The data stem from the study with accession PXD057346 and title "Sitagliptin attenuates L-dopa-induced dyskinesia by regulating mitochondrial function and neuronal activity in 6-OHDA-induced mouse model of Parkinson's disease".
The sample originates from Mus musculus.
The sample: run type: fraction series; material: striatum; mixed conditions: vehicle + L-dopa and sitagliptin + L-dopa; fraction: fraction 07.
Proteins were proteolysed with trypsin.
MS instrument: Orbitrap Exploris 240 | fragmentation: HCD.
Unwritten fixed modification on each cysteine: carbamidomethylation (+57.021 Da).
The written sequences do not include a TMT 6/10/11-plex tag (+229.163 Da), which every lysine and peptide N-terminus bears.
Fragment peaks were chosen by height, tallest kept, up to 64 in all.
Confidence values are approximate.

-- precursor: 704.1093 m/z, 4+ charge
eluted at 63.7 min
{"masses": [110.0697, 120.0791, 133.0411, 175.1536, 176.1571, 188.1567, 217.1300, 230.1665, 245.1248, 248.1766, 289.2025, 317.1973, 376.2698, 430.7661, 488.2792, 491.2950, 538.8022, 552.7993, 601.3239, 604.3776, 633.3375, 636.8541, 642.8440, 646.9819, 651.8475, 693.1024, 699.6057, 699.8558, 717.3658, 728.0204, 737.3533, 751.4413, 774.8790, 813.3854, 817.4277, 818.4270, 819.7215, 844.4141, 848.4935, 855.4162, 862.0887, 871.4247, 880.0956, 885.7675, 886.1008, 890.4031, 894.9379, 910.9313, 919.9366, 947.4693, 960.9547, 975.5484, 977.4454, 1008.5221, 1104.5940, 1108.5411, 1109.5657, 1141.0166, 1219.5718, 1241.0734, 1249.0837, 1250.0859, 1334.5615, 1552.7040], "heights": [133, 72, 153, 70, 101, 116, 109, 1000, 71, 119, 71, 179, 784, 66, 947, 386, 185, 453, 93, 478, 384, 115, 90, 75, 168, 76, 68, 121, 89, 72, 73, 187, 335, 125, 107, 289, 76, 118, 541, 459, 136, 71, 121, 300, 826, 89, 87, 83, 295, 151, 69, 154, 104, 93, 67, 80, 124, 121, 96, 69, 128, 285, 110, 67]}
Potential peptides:
  SWKDEPTMDRTCPFLDK	99%
PTMs: only the fixed ones; Molecular formula: C116[13C]12H200N27[15N]3O36S2; Calculated mass: 2812.4497 Da; Explained intensity: 68%; Bond coverage: 15 of 16; Protein match: Rab-3A-interacting protein (Rab3ip, Q68EF0); Taxon: Mus musculus
Fragment matches: 120.08 immonium F, 133.04 immonium C(cam), 217.13 int PF-CO, 230.17 tag ion, 245.12 int PF, 289.20 a1, 317.20 b1, 376.27 y1, 430.77 b3(2+), 488.28 b4(2+), 491.30 y2, 552.80 b5(2+), 601.32 b6(2+), 604.38 y3, 633.34 y8(2+), 642.84 b7-H2O(2+), 651.85 b7(2+), 699.61 precursor-H2O(4+), 699.86 precursor-NH3(4+), 717.37 b8(2+), 737.35 b14(3+), 751.44 y4, 774.88 b9(2+), 813.39 b16(3+), 844.41 b10-NH3(2+), 848.49 y5, 855.42 y12(2+), 894.94 b11-NH3(2+), 910.93 y13-H2O(2+), 919.94 y13(2+), 975.55 b4, 977.45 y14(2+), 1008.52 y6, 1104.59 b5, 1109.57 y7, 1219.57 b16(2+)